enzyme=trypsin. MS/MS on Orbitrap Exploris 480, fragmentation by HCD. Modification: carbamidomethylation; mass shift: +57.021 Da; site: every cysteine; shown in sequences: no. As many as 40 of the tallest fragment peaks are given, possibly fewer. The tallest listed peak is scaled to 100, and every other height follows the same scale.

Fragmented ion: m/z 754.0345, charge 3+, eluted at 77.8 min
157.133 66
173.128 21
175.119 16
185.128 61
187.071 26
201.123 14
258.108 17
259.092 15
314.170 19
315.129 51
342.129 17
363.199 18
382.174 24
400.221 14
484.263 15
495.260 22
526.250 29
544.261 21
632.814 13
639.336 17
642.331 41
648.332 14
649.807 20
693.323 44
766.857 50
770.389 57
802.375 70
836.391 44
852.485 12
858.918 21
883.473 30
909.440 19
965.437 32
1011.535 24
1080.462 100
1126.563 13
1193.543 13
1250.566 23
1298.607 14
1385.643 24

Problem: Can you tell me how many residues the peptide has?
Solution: The peptide is 22 residues long.

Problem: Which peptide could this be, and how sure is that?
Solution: ALEETIAFSGDDGAIQGTHTAR
Certainty: 99%
Next best: none

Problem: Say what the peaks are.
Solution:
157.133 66 a2
173.128 21 ?
175.119 16 y1
185.128 61 b2
187.071 26 ?
201.123 14 ?
258.108 17 ?
259.092 15 internal EE
314.170 19 b3
315.129 51 ?
342.129 17 ?
363.199 18 ?
382.174 24 ?
400.221 14 internal IQGT
484.263 15 y4
495.260 22 ?
526.250 29 b5-H2O
544.261 21 b5
632.814 13 ?
639.336 17 b6-H2O
642.331 41 y6
648.332 14 ?
649.807 20 y13++
693.323 44 y14++
766.857 50 y15++
770.389 57 y7
802.375 70 y16++
836.391 44 ?
852.485 12 ?
858.918 21 y17++
883.473 30 y8
909.440 19 y18++
965.437 32 ?
1011.535 24 y10
1080.462 100 ?
1126.563 13 y11
1193.543 13 ?
1250.566 23 ?
1298.607 14 y13
1385.643 24 y14

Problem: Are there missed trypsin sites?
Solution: Zero.

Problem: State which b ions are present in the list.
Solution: b2, b3 and b5.

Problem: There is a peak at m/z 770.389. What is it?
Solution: The peak at m/z 770.389 is y7: the last 7 residues (QGTHTAR), charge 1+.

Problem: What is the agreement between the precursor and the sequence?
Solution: Taking 754.0329 as the calculated m/z, the error equals +2.2 ppm.